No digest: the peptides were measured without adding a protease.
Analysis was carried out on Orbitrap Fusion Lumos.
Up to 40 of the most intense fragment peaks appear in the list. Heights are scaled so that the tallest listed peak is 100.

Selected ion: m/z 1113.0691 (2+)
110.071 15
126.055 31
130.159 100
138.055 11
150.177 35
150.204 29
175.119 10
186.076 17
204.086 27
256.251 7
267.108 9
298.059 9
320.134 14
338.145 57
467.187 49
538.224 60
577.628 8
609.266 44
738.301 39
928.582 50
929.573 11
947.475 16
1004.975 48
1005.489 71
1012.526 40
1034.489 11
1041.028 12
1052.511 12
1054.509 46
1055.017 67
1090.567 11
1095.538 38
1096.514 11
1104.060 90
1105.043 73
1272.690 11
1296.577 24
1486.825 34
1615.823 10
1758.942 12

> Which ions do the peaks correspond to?
1272.690,y11
1758.942,y16
338.145,b3
467.187,b4
538.224,b5
609.266,b6
738.301,b7
1052.511,b10
1296.577,b12
947.475,b17^2+
1004.975,b18^2+
1054.509,b19^2+
320.134,b3-18
1034.489,b10-18
1104.060,precursor-18^2+
267.108,EH internal
110.071,H immonium
1055.017,b19^2+ isotope

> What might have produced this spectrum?
AEHEAAESKVEDNRAKKDVV - fairly confident

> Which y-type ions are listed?
y11 and y16.

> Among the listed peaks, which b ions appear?
b3, b4, b5, b6, b7, b10, b12, b17, b18 and b19.

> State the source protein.
Prisilkin-39-like (LOC103518540, A0A1S3DIT0), residues 30 to 49.

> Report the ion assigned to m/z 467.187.
m/z 467.187, ion b4, the first 4 residues (AEHE), charge 1+.